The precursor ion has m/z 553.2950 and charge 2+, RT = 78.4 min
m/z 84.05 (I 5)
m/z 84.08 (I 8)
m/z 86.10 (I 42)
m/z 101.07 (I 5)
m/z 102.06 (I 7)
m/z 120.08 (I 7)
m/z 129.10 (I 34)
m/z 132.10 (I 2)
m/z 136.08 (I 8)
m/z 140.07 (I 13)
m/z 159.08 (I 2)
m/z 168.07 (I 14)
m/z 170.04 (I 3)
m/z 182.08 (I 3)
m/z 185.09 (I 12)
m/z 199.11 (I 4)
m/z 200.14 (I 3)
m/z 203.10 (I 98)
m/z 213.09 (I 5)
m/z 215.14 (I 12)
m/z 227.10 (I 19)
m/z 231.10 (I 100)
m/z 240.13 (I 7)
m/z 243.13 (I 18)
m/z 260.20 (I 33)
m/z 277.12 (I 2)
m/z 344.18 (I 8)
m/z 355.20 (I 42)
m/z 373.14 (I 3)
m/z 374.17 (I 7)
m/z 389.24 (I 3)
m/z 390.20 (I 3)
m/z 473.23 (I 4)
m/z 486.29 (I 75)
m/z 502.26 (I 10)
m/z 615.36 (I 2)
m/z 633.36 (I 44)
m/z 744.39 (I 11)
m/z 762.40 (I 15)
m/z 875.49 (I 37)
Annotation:
| m/z | ion |
|---|---|
| 132.10 | y1 +L |
| 260.20 | y2 +K |
| 389.24 | y3 +E |
| 486.29 | y4 +P |
| 633.36 | y5 +F |
| 762.40 | y6 +E |
| 875.49 | y7 +I |
| 231.10 | b2 +TE |
| 344.18 | b3 +I |
| 473.23 | b4 +E |
| 615.36 | y5-H2O |
| 744.39 | y6-H2O |
| 213.09 | b2-H2O |
| 203.10 | a2 |
| 199.11 | internal PE-CO |
| 215.14 | internal EI-CO |
| 227.10 | internal PE |
| 243.13 | internal EI |
| 277.12 | internal EF |
| 355.20 | internal PEK |
| 374.17 | internal EFP |
| 390.20 | internal IEF |
| 502.26 | internal FPEK |
| 84.05 | imm(E-H2O) |
| 84.08 | imm(K-NH3) |
| 86.10 | imm(L/I) |
| 102.06 | imm(E) |
| 120.08 | imm(F) |
Best candidate: TEIEFPEKL (0.99)
Modifications: none | Chemical formula: C51H80N10O17 | Precursor error: +4.7 ppm | Matched intensity: 85% | Backbone bonds with an ion: 7 of 8 | Source protein: Ventricular zone-expressed PH domain-containing protein homolog 1 (VEPH1, Q14D04) | Protein positions: 381-389 | Organism: Homo sapiens | Residues whose order the peaks leave open: T1-E2

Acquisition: The sample under study is from Homo sapiens. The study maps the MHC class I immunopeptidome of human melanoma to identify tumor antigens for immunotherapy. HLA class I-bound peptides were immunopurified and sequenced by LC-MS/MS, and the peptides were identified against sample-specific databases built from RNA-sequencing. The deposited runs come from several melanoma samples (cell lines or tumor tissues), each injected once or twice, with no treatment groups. Experimental condition: extract: MHC class I immunoprecipitated peptides. No enzymatic digestion preceded the measurement of these peptides. Mass spectrometer: orbitrap.